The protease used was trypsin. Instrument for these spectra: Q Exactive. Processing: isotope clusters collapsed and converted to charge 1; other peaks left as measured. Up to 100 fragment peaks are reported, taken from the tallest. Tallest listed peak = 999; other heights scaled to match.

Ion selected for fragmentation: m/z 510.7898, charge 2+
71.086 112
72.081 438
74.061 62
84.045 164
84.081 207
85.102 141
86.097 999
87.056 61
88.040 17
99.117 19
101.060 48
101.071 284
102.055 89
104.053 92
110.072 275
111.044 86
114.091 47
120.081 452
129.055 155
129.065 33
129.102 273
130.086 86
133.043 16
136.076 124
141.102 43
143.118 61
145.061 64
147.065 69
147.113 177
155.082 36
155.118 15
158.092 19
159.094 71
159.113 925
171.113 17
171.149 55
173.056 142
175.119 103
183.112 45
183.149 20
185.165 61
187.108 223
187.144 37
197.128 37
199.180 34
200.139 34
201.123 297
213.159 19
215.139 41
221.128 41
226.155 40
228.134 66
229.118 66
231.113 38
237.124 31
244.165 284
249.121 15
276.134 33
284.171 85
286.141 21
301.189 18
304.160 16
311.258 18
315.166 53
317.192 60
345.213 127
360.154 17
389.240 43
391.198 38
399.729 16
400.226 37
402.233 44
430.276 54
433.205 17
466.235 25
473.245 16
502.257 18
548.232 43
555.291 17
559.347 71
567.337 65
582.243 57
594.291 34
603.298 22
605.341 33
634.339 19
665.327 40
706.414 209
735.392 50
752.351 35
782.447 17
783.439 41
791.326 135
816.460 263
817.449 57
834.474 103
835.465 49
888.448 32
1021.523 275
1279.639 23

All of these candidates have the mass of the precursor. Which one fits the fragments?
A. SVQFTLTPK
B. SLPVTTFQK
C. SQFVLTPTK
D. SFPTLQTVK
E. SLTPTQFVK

A - SVQFTLTPK. Matched b and y fragment ions: 8 for A, 2 for B, 3 for C, 3 for D and 2 for E.

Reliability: firm, 99%
Peak identities: 72.08 is Imm-V, 74.06 is Imm-T, 84.05 is Imm-Q-NH3, 84.08 is Imm-K-NH3, 86.10 is Imm-L/I, 101.07 is Imm-Q, 120.08 is Imm-F, 129.10 is y1-H2O+, 130.09 is y1-NH3+, 147.11 is y1+, 159.11 is a2+, 187.11 is b2+, 187.14 is internal TL-CO, 197.13 is internal TL-H2O, 200.14 is internal VQ-CO, 215.14 is internal TL, 226.16 is y2-H2O+, 228.13 is internal VQ, 244.17 is y2+, 276.13 is internal QF, 315.17 is b3+, 345.21 is y3+, 559.35 is y5+, 706.41 is y6+, 816.46 is y7-H2O+, 817.45 is y7-NH3+, 834.47 is y7+